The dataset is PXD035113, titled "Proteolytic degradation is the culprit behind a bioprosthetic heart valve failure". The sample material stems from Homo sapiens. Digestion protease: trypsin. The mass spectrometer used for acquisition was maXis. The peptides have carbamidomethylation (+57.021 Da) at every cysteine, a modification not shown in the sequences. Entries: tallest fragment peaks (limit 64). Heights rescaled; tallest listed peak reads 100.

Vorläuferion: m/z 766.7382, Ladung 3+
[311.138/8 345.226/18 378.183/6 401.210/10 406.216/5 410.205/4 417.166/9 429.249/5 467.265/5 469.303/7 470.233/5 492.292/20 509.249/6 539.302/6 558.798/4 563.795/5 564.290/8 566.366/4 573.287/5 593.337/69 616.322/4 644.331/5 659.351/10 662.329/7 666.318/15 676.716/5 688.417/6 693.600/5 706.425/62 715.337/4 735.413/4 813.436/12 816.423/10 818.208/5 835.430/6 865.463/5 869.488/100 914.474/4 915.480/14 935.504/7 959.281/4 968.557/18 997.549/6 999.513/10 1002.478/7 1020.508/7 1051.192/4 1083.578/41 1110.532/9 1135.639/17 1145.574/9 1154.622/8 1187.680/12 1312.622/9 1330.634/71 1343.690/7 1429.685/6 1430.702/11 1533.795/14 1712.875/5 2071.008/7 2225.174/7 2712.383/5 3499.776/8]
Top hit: YFYNKVVTEADVYITFGIR [0.90]
Molecular formula: C110H160N24O30
Monoisotopic mass: 2297.1732 Da
Error: +8.5 ppm
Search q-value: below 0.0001
Protein's organism: Homo sapiens
Observed mass: 2297.193 Da
Residues whose order the peaks leave open: Y1-F2, Y3-V7, T8-E9, G17-R19
Peak assignments:
b2+ 311.138
y3+ 345.226
y4+ 492.292
y5+ 593.337
y6-H2O+ 688.417
y6+ 706.425
y7+ 869.488
b7+ 914.474
y8+ 968.557
y9+ 1083.578
y10+ 1154.622
b11-H2O+ 1312.622
b11+ 1330.634
b12+ 1429.685